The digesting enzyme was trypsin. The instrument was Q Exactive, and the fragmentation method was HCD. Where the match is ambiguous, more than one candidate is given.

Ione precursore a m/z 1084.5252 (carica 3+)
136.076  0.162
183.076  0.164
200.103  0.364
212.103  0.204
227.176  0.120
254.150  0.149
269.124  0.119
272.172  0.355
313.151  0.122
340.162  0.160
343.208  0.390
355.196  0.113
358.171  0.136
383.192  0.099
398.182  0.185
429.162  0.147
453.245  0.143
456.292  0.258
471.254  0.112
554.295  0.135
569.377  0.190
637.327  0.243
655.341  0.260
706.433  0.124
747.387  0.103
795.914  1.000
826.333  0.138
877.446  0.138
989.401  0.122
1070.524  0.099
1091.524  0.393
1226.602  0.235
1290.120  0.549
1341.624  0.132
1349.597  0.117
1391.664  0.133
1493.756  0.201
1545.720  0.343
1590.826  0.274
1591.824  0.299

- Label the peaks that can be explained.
  136.076,imm(Y)
183.076,b2-NH3
200.103,b2
212.103,int. PN
227.176,int. II
272.172,y2
313.151,int. TPN
340.162,b4-H2O
343.208,y3
355.196,int. PGIS
358.171,b4
398.182,int. PNW
429.162,int. PESD
453.245,b5-H2O
456.292,y4
471.254,b5
554.295,b6-H2O
569.377,y5
655.341,b7-H2O
706.433,y6
747.387,y13++
795.914,y14++
877.446,y15++
1070.524,b10
1091.524,y19++
1226.602,y10
1290.120,y22++
1493.756,y13
1590.826,y14
1591.824,y14 iso1

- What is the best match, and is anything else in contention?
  {"AQGTLTTPNWPESDYPPGISC[+57.0215]SWHIIAPR": "almost certain"}